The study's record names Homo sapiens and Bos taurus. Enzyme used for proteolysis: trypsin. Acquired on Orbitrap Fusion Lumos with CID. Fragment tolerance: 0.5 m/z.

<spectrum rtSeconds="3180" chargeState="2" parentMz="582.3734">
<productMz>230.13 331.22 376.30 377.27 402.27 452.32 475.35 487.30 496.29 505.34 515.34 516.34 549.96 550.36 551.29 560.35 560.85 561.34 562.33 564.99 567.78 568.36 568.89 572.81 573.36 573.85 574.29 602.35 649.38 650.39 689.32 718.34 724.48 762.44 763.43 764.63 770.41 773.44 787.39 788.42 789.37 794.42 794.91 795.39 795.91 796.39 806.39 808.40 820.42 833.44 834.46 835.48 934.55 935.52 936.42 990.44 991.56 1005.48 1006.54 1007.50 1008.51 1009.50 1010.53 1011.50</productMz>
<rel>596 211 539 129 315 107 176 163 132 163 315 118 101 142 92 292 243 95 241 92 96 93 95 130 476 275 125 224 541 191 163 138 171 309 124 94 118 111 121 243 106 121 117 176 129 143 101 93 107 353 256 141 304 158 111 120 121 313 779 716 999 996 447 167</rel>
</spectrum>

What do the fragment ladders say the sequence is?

The precursor has m/z 582.3734 and charge 2+, which gives a neutral mass of 1162.732 Da.

Starting from water plus a proton (19.018), the y series reads from the C-terminus:
y1 376.30: +357.28 = K(+229.16)
y2 475.35: +99.05 = V
y3 562.33: +86.98 = S
y4 649.38: +87.05 = S
y5 762.44: +113.06 = L/I
y6 833.44: +71.00 = A
Going from the last y ion to the whole peptide (MH+): 330.30 = T with the terminal +229.16

Beginning at a proton (1.007), read the b ions from the N-terminus:
b1 331.22: +330.21 = T with the terminal +229.16
b2 402.27: +71.05 = A
b3 515.34: +113.07 = L/I
b4 602.35: +87.01 = S
b5 689.32: +86.97 = S
b6 788.42: +99.10 = V
How far from the last b ion to MH+ minus water? 357.31 = K(+229.16)

The peptide matched here is (+229.16)-TALSSVK(+229.16); its mass is calculated as 1162.733 Da. Caveat: nothing in these steps tells L from I.

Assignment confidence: high, 99%
Marked peaks: 331.22 b1 | 376.30 y1 | 377.27 y1 13C | 402.27 b2 | 475.35 y2 | 487.30 a3 | 515.34 b3 | 516.34 b3 13C | 562.33 y3 | 573.36 p-H2O²⁺ | 602.35 b4 | 649.38 y4 | 650.39 y4 13C | 689.32 b5 | 762.44 y5 | 763.43 y5 13C | 770.41 b6-H2O | 788.42 b6 | 789.37 b6 13C | 833.44 y6